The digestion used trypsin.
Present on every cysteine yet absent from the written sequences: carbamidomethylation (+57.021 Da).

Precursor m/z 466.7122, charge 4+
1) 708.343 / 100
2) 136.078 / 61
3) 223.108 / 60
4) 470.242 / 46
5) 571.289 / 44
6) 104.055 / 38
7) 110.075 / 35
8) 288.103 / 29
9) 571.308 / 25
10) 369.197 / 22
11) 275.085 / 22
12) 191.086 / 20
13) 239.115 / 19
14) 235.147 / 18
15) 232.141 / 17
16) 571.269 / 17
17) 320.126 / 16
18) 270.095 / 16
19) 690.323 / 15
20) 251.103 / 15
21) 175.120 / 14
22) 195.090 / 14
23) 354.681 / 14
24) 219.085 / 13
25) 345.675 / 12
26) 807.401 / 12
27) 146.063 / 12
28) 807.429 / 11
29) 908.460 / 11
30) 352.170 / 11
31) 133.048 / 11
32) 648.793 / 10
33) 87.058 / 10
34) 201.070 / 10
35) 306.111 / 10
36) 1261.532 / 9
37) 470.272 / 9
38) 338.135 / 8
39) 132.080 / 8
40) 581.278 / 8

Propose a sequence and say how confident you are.
MSSYVNCNTVHTTHGR, 99%

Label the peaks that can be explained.
y1 = 175.120, y2 = 232.141, y3 = 369.197, y4 = 470.242, y5 = 571.289, y6 = 708.343, y6^2 = 354.681, y7 = 807.429, y8 = 908.460, y11^2 = 648.793, b3 = 306.111, y3-17 = 352.170, y6-18^2 = 345.675, b2-18 = 201.070, b3-18 = 288.103, a2 = 191.086, internal SY-28 = 223.108, internal SY = 251.103, internal SSY = 338.135, imm(M) = 104.055, imm(Y) = 136.078

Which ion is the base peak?
m/z 708.343 represents y6, namely the last 6 residues (HTTHGR), charge 1+.

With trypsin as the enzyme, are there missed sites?
None present.